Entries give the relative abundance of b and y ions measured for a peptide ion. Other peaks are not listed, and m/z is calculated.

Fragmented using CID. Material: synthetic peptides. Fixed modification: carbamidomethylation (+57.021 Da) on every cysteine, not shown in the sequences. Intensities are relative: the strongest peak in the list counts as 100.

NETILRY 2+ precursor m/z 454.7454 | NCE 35
<pre>
182.081 Th, 15 y1+
244.093 Th, 45 b2+
282.679 Th, 4 y4++
333.203 Th, 3 y5++
338.182 Th, 17 y2+
345.140 Th, 11 b3+
364.208 Th, 16 b6++
397.724 Th, 11 y6++
451.266 Th, 3 y3+
564.350 Th, 28 y4+
571.309 Th, 3 b5+
665.398 Th, 100 y5+
727.410 Th, 23 b6+
794.441 Th, 2 y6+
</pre>

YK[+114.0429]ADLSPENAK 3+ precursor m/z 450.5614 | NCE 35
<pre>
218.150 Th, 1 y2+
279.648 Th, 95 y5++
323.164 Th, 17 y6++
332.193 Th, 1 y3+
353.182 Th, 6 b5++
379.706 Th, 2 y7++
396.698 Th, 75 b6++
406.208 Th, 4 b2+
437.219 Th, 3 y8++
461.235 Th, 4 y4+
472.738 Th, 1 y9++
477.246 Th, 1 b3+
558.288 Th, 100 y5+
592.273 Th, 4 b4+
593.807 Th, 2 y10++
602.286 Th, 2 b10++
645.320 Th, 6 y6+
705.357 Th, 13 b5+
792.389 Th, 22 b6+
</pre>

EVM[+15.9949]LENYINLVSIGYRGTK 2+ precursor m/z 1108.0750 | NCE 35
<pre>
376.154 Th, 5 b3+
681.368 Th, 45 y6+
794.452 Th, 14 y7+
799.438 Th, 14 y14++
863.960 Th, 14 y15++
881.484 Th, 100 y8+
895.387 Th, 9 b7+
920.502 Th, 14 y16++
980.552 Th, 36 y9+
994.019 Th, 27 y17++
1008.471 Th, 9 b8+
1035.022 Th, 18 b18++
1043.554 Th, 45 y18++
1093.636 Th, 23 y10+
1207.679 Th, 64 y11+
1235.598 Th, 23 b10+
1320.763 Th, 27 y12+
1334.666 Th, 14 b11+
1483.827 Th, 14 y13+
1597.870 Th, 32 y14+
1726.912 Th, 9 y15+
</pre>

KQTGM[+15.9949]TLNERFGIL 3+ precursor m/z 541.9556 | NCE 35
<pre>
245.186 Th, 2 y2+
358.208 Th, 2 b3+
388.702 Th, 12 b7++
424.735 Th, 2 y7++
445.724 Th, 3 b8++
449.276 Th, 4 y4+
510.245 Th, 5 b9++
588.296 Th, 9 b10++
605.377 Th, 2 y5+
661.830 Th, 4 b11++
663.313 Th, 6 b6+
684.353 Th, 2 y12++
690.340 Th, 18 b12++
734.420 Th, 3 y6+
746.882 Th, 100 b13++
748.382 Th, 39 y13++
776.397 Th, 2 b7+
848.462 Th, 21 y7+
</pre>

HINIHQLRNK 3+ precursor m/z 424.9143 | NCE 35
<pre>
147.113 Th, 4 y1+
251.150 Th, 46 b2+
261.156 Th, 4 y2+
308.172 Th, 62 b5++
329.703 Th, 35 y5++
365.193 Th, 15 b3+
372.201 Th, 88 b6++
398.233 Th, 35 y6++
417.257 Th, 19 y3+
454.775 Th, 12 y7++
478.277 Th, 81 b4+
506.794 Th, 15 b8++
511.796 Th, 92 y8++
530.341 Th, 77 y4+
563.815 Th, 23 b9++
568.338 Th, 100 y9++
615.336 Th, 38 b5+
658.399 Th, 81 y5+
</pre>

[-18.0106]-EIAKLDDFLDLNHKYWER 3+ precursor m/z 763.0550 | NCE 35
<pre>
296.160 Th, 2 b3+
304.162 Th, 3 y2+
327.156 Th, 1 y4++
391.203 Th, 3 y5++
424.255 Th, 4 b4+
457.735 Th, 1 b8++
459.733 Th, 16 y6++
490.241 Th, 12 y3+
514.277 Th, 1 b9++
516.754 Th, 9 y7++
537.340 Th, 24 b5+
571.790 Th, 2 b10++
573.296 Th, 44 y8++
628.332 Th, 5 b11++
630.810 Th, 13 y9++
652.366 Th, 16 b6+
653.304 Th, 49 y4+
685.354 Th, 4 b12++
687.352 Th, 7 y10++
753.883 Th, 21 b13++
767.393 Th, 5 b7+
781.399 Th, 27 y5+
818.399 Th, 33 y12++
875.913 Th, 72 y13++
899.462 Th, 7 b15++
914.462 Th, 7 b8+
918.458 Th, 21 y6+
932.455 Th, 100 y14++
992.502 Th, 4 b16++
996.502 Th, 5 y15++
1027.546 Th, 4 b9+
1032.021 Th, 4 y16++
1032.501 Th, 13 y7+
1057.023 Th, 18 b17++
1088.563 Th, 2 y17++
1142.573 Th, 27 b10+
1145.585 Th, 4 y8+
1255.657 Th, 1 b11+
1260.612 Th, 2 y9+
1369.700 Th, 4 b12+
</pre>

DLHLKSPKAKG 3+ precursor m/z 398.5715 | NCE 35
<pre>
138.089 Th, 3 y3++
183.592 Th, 3 b3++
202.137 Th, 3 y4++
204.134 Th, 1 y2+
229.118 Th, 6 b2+
250.663 Th, 28 y5++
275.171 Th, 4 y3+
294.179 Th, 20 y6++
304.182 Th, 3 b5++
347.698 Th, 13 b6++
358.227 Th, 11 y7++
366.177 Th, 16 b3+
403.266 Th, 3 y4+
414.769 Th, 29 y8++
479.261 Th, 9 b4+
483.298 Th, 100 y9++
495.790 Th, 3 b9++
500.319 Th, 22 y5+
559.838 Th, 4 b10++
587.351 Th, 10 y6+
607.356 Th, 9 b5+
694.388 Th, 1 b6+
715.446 Th, 4 y7+
</pre>

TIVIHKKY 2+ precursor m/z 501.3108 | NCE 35
<pre>
182.081 Th, 5 y1+
215.139 Th, 49 b2+
288.169 Th, 2 y4++
310.176 Th, 19 y2+
314.207 Th, 29 b3+
344.711 Th, 4 y5++
394.245 Th, 77 y6++
410.774 Th, 100 b7++
427.292 Th, 5 b4+
438.271 Th, 19 y3+
450.787 Th, 12 y7++
564.350 Th, 15 b5+
575.330 Th, 39 y4+
688.414 Th, 48 y5+
692.445 Th, 24 b6+
787.482 Th, 90 y6+
820.540 Th, 7 b7+
</pre>

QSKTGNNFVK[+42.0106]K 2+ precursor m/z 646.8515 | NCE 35
<pre>
216.098 Th, 6 b2+
308.656 Th, 4 b6++
317.218 Th, 49 y2+
339.203 Th, 2 y5++
344.193 Th, 3 b3+
365.678 Th, 4 b7++
396.224 Th, 1 y6++
416.287 Th, 21 y3+
424.735 Th, 1 y7++
439.212 Th, 2 b8++
445.241 Th, 8 b4+
475.259 Th, 4 y8++
502.262 Th, 3 b5+
539.306 Th, 100 y9++
563.355 Th, 16 y4+
573.799 Th, 49 b10++
582.822 Th, 43 y10++
616.305 Th, 20 b6+
677.398 Th, 12 y5+
730.348 Th, 4 b7+
791.441 Th, 11 y6+
848.462 Th, 51 y7+
877.416 Th, 4 b8+
949.510 Th, 86 y8+
976.485 Th, 24 b9+
1077.605 Th, 19 y9+
1146.590 Th, 19 b10+
1164.637 Th, 7 y10+
</pre>